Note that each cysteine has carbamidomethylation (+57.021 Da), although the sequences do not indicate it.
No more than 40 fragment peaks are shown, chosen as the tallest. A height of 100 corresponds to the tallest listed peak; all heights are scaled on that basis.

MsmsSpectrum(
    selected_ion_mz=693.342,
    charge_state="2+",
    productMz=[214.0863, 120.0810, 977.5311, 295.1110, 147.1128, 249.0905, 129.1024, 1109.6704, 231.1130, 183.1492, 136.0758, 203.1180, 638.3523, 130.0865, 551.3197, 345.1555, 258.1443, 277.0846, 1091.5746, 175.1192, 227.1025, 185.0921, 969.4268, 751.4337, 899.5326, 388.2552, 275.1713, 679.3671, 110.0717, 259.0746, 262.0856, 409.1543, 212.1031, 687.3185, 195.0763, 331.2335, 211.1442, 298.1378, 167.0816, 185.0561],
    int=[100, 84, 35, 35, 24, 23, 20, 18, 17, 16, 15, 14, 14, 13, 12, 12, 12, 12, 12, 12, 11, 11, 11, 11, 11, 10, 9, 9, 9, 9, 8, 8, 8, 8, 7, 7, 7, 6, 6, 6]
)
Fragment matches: 147.1128 [y1]; 275.1713 [y2]; 388.2552 [y3]; 551.3197 [y4]; 638.3523 [y5]; 751.4337 [y6]; 977.5311 [y8]; 1091.5746 [y9]; 295.1110 [b2]; 409.1543 [b3]; 129.1024 [y1-H2O]; 130.0865 [y1-NH3]; 258.1443 [y2-NH3]; 231.1130 [b2-CH4SO]; 345.1555 [b3-CH4SO]; 212.1031 [NP internal]; 227.1025 [PE internal]; 262.0856 [M(+15.99)N internal]; 120.0810 [Imm-F]; 136.0758 [Imm-Y]
Interpretation: FM(+15.99)NPELSYLQK, probability 99%
Modified residues: oxidation on M2
Molecular formula: C63H96N14O19S
Share of listed intensity explained: 55%
Backbone bonds with an ion: 8 of 10
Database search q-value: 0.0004
Neutral mass: 1384.669 Da
Order taken from the database: F1-M2, P4-E5

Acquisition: Organisms in this study: Spodoptera frugiperda and Trichoplusia ni. The sample: strain: Sf21; material: cells; extract: tryptic peptides, high pH reversed-phase prefractionated; method: MaxQuant Andromeda peak list, HCD FTMS. The proteins had been digested by trypsin. These are deconvoluted peaks, so an ion of higher charge, the precursor included, can appear at its 1+ m/z.